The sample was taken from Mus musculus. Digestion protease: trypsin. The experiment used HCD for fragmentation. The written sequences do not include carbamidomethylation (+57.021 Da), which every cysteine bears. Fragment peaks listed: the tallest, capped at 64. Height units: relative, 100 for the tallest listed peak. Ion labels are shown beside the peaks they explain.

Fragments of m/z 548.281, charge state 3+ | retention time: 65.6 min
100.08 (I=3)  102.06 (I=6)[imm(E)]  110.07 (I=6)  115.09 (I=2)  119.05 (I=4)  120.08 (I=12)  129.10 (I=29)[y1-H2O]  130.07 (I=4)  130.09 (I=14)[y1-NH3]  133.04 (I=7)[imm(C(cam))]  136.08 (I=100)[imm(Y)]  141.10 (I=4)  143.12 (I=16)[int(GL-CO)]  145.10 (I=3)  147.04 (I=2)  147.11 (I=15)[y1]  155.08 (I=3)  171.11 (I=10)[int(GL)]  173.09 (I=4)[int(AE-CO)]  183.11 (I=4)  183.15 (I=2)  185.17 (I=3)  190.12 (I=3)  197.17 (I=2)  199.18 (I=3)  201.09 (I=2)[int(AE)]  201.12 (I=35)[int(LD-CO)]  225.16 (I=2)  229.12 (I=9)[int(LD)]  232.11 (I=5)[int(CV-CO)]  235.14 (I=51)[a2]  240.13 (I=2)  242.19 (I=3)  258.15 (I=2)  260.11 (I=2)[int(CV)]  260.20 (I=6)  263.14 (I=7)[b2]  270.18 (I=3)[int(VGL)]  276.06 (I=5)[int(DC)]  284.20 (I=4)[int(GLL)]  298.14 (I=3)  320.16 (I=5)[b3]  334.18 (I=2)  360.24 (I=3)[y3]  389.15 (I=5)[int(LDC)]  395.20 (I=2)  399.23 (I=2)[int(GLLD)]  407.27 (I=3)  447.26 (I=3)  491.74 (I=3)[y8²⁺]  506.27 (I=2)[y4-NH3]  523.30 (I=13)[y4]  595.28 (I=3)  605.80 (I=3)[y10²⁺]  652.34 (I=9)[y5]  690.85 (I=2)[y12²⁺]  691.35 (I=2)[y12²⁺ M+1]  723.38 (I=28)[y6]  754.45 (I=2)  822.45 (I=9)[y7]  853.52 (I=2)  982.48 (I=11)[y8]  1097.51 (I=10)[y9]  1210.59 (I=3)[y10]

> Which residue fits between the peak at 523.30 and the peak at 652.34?
Gap: 129.04 | Match: glutamate (E) | Residue mass: 129.04

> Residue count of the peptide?
A total of 14 residues.

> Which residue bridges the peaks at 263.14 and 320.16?
It works out to 57.02, which fits glycine (G) (residue mass 57.02).

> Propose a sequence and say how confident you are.
YVGLLDCVAEYRGK (prob. 99%)

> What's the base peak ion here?
Peak at m/z 136.08, assigned imm(Y): the immonium ion of tyrosine.